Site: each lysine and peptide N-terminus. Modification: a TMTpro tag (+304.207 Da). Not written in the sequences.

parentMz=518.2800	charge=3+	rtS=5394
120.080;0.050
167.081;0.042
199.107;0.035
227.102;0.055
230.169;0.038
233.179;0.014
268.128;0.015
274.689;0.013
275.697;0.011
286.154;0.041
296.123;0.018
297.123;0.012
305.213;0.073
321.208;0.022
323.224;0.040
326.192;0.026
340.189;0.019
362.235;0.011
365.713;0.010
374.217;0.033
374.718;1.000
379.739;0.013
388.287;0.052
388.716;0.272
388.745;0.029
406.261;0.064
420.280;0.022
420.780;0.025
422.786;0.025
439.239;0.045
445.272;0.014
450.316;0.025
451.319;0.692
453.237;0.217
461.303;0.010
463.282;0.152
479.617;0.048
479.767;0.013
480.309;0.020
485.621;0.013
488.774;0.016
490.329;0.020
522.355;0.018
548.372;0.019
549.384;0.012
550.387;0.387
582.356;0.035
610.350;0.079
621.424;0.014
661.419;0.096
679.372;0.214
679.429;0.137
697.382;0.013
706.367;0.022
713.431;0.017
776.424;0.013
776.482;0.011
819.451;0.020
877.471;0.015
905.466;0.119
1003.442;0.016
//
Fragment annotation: y1+ 451.32, y2+ 550.39, y2++ 275.70, y3+ 679.43, y4+ 776.48, y4++ 388.75, b1+ 406.26, b2+ 463.28, b3+ 610.35, b6+ 1003.44, y3-H2O+ 661.42, y4-H2O++ 379.74, b2-H2O+ 445.27, b4-H3PO4+ 679.37, b5-H3PO4+ 776.42, b6-H3PO4+ 905.47, a3+ 582.36, precursor-H3PO4+++ 485.62, int. PE-CO 199.11, int. PE 227.10, imm(F) 120.08, whole tag 305.21
Ranked matches: {"TGFS[Phospho]PEVK": "confident"}
Elemental formula: C55[13C]14H112N11[15N]4O22P; Theoretical neutral mass: 1551.8195 Da; Error: -0.9 ppm; Backbone bonds with an ion: 7 of 7; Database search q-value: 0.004; Precursor neutral mass: 1551.818 Da; Stretches of unproven order: none

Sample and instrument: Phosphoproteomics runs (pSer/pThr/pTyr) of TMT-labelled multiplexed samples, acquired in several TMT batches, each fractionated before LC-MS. The sample: fraction: 1. Peptides were generated by digestion with trypsin. The method of fragmentation was HCD.